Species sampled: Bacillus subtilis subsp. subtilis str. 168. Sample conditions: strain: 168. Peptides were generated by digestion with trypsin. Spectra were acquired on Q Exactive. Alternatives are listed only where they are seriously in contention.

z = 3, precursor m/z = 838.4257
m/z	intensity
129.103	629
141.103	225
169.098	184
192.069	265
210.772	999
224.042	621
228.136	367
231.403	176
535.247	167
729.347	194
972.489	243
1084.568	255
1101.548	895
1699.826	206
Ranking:
  LKEENDLELVQTPAATDDKEAAL, probability 0.60
Precursor neutral mass: 2512.255 Da
Marked peaks:
b6: 729.347
b9: 1084.568
y11: 1101.548